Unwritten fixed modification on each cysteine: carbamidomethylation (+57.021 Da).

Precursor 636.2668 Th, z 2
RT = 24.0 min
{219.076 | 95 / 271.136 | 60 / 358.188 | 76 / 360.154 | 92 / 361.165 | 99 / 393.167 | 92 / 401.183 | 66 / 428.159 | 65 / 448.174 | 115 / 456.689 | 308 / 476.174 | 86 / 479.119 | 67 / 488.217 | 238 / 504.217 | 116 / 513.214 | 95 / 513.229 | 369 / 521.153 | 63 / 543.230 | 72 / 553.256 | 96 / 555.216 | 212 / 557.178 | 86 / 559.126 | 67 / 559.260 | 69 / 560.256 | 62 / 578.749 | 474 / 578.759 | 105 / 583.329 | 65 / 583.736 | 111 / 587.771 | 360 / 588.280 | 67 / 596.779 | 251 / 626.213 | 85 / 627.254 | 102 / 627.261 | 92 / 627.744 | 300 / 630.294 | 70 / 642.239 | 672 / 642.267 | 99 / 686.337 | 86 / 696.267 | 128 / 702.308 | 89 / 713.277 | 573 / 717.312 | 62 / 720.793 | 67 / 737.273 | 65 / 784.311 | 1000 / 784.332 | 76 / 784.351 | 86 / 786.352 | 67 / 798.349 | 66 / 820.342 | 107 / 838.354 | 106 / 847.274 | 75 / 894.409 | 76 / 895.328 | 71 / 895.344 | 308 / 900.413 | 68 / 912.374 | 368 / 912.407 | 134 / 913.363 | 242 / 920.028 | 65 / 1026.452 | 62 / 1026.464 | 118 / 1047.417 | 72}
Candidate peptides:
* DMLQAASHY[Phospho]R, 99%
Mods: phosphorylation on Y9
Chemical formula: C50H79N16O19PS
Theoretical neutral mass: 1270.5166 Da
Mass error: +1.9 ppm
Intensity explained: 56%
Protein match: Nuclear pore complex protein Nup133 (NUP133, Q8WUM0)
Protein's organism: Homo sapiens
Annotated peaks:
{219.076 | 95 "a2" / 271.136 | 60 "?" / 358.188 | 76 "?" / 360.154 | 92 "b3" / 361.165 | 99 "?" / 393.167 | 92 "?" / 401.183 | 66 "?" / 428.159 | 65 "?" / 448.174 | 115 "y7-NH3++" / 456.689 | 308 "y7++" / 476.174 | 86 "?" / 479.119 | 67 "?" / 488.217 | 238 "b4" / 504.217 | 116 "y8-H2O++" / 513.214 | 95 "?" / 513.229 | 369 "y8++" / 521.153 | 63 "?" / 543.230 | 72 "?" / 553.256 | 96 "?" / 555.216 | 212 "y3" / 557.178 | 86 "?" / 559.126 | 67 "?" / 559.260 | 69 "b5" / 560.256 | 62 "?" / 578.749 | 474 "y9++" / 578.759 | 105 "?" / 583.329 | 65 "?" / 583.736 | 111 "?" / 587.771 | 360 "?" / 588.280 | 67 "?" / 596.779 | 251 "?" / 626.213 | 85 "?" / 627.254 | 102 "?" / 627.261 | 92 "p-H2O++" / 627.744 | 300 "p-NH3++" / 630.294 | 70 "b6" / 642.239 | 672 "y4" / 642.267 | 99 "?" / 686.337 | 86 "?" / 696.267 | 128 "?" / 702.308 | 89 "?" / 713.277 | 573 "y5" / 717.312 | 62 "b7" / 720.793 | 67 "?" / 737.273 | 65 "?" / 784.311 | 1000 "y6" / 784.332 | 76 "?" / 784.351 | 86 "?" / 786.352 | 67 "?" / 798.349 | 66 "?" / 820.342 | 107 "?" / 838.354 | 106 "?" / 847.274 | 75 "?" / 894.409 | 76 "?" / 895.328 | 71 "?" / 895.344 | 308 "y7-NH3" / 900.413 | 68 "?" / 912.374 | 368 "y7" / 912.407 | 134 "?" / 913.363 | 242 "?" / 920.028 | 65 "?" / 1026.452 | 62 "?" / 1026.464 | 118 "?" / 1047.417 | 72 "?"}

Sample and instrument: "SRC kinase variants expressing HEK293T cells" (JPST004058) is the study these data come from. Sample: Homo sapiens. Conditions of this sample: strain: HEK293T; material: cell lysate; extract: TiO2 phosphopeptide enrichment. Enzyme: trypsin.